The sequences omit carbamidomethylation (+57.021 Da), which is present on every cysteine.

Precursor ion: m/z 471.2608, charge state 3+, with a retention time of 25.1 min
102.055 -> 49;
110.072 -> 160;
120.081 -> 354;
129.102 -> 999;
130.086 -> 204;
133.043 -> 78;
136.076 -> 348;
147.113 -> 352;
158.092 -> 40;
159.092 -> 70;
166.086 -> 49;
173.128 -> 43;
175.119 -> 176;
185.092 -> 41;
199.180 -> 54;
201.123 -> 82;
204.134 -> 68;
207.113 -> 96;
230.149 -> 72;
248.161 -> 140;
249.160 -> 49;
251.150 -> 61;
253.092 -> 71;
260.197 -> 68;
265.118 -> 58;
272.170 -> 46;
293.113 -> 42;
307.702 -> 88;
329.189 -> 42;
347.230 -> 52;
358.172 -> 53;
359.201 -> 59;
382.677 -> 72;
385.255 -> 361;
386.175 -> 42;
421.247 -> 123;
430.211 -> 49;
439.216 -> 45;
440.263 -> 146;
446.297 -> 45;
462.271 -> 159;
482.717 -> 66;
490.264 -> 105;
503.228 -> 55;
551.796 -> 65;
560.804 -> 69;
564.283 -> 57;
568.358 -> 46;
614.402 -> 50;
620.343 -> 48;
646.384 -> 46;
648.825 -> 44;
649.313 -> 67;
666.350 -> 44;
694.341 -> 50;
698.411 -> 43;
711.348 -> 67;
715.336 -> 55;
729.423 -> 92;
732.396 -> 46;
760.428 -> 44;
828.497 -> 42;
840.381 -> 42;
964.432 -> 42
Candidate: YKEYVDTKPLR [fairly high]
Modified residues: none
Calculated monoisotopic mass: 1410.7507 Da
Explained intensity: 21%
Backbone bonds with an ion: 6 of 10
Neutral mass: 1410.761 Da
Stretches of unproven order: Y1-K2, E3-Y4, T7-K8, P9-L10
Assigned peaks:
175.119  y1 +R
385.255  y3 +PL
614.402  y5 +TK
307.702  y5++
729.423  y6 +D
828.497  y7 +V
560.804  y9++ +EY
158.092  y1-NH3
551.796  y9-H2O++
102.055  imm. E
136.076  imm. Y

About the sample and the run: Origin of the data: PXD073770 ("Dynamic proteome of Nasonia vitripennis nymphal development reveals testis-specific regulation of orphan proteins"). The material is from Nasonia vitripennis. Digestion enzyme: trypsin. What were the spectra measured on? Q Exactive HF.